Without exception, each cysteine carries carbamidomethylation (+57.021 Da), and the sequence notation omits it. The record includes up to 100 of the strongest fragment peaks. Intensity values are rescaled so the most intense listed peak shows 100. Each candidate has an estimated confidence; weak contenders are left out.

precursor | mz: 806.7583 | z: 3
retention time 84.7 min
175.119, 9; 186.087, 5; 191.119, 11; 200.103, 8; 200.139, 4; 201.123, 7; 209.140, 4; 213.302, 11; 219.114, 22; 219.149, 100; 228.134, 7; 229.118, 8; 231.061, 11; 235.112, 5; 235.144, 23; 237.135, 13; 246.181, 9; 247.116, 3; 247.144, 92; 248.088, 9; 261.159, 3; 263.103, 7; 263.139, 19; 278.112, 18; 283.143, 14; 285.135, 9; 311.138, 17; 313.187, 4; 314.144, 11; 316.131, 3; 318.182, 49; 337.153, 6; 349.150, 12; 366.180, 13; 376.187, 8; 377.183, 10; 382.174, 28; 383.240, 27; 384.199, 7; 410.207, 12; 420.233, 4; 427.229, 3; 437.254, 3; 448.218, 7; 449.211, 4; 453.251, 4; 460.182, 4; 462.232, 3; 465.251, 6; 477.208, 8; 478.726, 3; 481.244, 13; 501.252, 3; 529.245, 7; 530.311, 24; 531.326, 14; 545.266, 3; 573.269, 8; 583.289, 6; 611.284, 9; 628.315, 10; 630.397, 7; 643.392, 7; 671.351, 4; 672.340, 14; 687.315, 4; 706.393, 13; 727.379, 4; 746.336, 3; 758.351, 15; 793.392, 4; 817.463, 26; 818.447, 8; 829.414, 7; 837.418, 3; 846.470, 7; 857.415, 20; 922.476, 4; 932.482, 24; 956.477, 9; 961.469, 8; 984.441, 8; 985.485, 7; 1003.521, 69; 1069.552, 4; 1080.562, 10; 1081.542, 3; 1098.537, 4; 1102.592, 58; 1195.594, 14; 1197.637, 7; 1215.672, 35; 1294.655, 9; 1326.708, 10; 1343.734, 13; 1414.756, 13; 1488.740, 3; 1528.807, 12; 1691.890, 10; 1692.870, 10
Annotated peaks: 246.181 y2, 383.240 y3, 530.311 y4, 643.392 y5, 817.463 y7, 932.482 y8, 1003.521 y9, 1102.592 y10, 1215.672 y11, 1343.734 y12, 1414.756 y13, 1528.807 y14, 1691.890 y15, 247.144 b2, 318.182 b3, 465.251 b4, 628.315 b5, 727.379 b6, 1326.708 y12-NH3, 219.149 a2, 437.254 a4, 186.087 int. NA, 191.119 int. FA-CO, 200.103 int. AQ, 201.123 int. SI, 209.140 int. HV-CO, 219.114 int. FA, 235.144 int. YV-CO, 237.135 int. HV, 261.159 int. IF, 263.139 int. YV, 278.112 int. YN, 283.143 int. FY-CO, 285.135 int. FH, 311.138 int. FY, 313.187 int. AQL, 314.144 int. NAQ, 349.150 int. YNA, 366.180 int. FAF, 377.183 int. VYN, 382.174 int. AFY, 410.207 int. FYV, 427.229 int. NAQL, 448.218 int. VYNA, 477.208 int. YNAQ, 481.244 int. AFYV, 529.245 int. FAFY, 573.269 int. FYVY
Hits:
* VFAFYVYNAQLVADSSIFHVK [high, 99%]
Monoisotopic mass: 2417.2420 Da | Mass error: +4.6 ppm | Backbone bonds with an ion: 17 of 20 | Observed mass: 2417.253 Da | Stretches of unproven order: V1-F2, V20-K21

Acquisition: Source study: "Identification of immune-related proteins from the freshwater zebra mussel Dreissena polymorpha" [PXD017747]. The sample was taken from Dreissena polymorpha. Protein cleavage by trypsin. The instrument was Q Exactive HF.